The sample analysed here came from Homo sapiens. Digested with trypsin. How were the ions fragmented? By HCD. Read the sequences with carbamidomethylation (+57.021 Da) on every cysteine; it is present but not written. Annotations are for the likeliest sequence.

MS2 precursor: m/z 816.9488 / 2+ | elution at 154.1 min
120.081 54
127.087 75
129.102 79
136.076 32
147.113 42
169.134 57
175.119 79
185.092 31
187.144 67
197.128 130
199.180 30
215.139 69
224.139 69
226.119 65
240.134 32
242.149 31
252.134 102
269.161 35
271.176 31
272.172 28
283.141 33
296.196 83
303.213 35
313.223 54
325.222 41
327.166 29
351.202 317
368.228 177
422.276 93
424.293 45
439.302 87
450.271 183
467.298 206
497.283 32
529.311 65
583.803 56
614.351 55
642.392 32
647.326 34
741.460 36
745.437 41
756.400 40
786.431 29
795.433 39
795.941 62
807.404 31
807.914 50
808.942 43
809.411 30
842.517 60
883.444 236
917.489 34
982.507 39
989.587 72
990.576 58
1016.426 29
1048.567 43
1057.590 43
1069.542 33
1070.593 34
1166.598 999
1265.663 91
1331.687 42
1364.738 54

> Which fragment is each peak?
175.119 → y1
497.283 → y5
883.444 → y9
982.507 → y10
1069.542 → y11
1166.598 → y12
583.803 → y12^2
1265.663 → y13
1364.738 → y14
269.161 → b2
368.228 → b3
467.298 → b4
252.134 → b2-NH3
351.202 → b3-NH3
450.271 → b4-NH3
439.302 → a4
169.134 → internal PV-CO
185.092 → internal PS
197.128 → internal PV
226.119 → internal APG
296.196 → internal PVV
327.166 → internal ASPA

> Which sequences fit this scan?
[Carbamyl]-KPVVPSVPMASPAPGR
Match confidence: 0.95